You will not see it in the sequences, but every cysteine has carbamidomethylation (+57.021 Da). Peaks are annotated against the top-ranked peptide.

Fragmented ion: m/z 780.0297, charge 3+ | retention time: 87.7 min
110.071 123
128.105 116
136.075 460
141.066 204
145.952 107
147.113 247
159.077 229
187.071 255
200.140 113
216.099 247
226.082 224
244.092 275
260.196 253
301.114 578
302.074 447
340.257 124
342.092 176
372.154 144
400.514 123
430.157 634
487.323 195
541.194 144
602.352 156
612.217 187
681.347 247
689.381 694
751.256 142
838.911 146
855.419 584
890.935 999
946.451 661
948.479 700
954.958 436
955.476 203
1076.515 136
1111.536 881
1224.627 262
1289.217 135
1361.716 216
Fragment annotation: imm(H) 110.071, imm(Y) 136.075, y1 147.113, a2 159.077, b2 187.071, int. NE-CO 216.099, int. NE-H2O 226.082, int. NE 244.092, y2 260.196, b3 301.114, int. NEQ 372.154, b4 430.157, y4 487.323, b5-NH3 541.194, y5 602.352, b6-NH3 612.217, y11²⁺ 681.347, y6 689.381, y14²⁺ 855.419, y15²⁺ 890.935, y16-NH3²⁺ 946.451, y8 948.479, y16²⁺ 954.958, y18²⁺ 1076.515, y9 1111.536, y10 1224.627
Likeliest peptide: ADNEQANSFHLYCVSDNLLK
Confidence: firm, 99%
Other candidates: none in contention
PTMs: only the fixed ones
Calculated monoisotopic mass: 2337.0696 Da
Mass error: -1.0 ppm
Share of listed intensity explained: 82%
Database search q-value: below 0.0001
Source protein: Aspartate-semialdehyde dehydrogenase (asd, A0A3S6QPN3)

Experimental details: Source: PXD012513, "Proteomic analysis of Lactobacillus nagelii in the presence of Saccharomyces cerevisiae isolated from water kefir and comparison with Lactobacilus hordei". Sample details: organism: Liquorilactobacillus hordei; strain: TMW 1.1822; material: whole culture cells; treatment: none (single culture); time: 10 hour; medium: water kefir medium. Protease used: trypsin. Instrument: Q Exactive HF, HCD.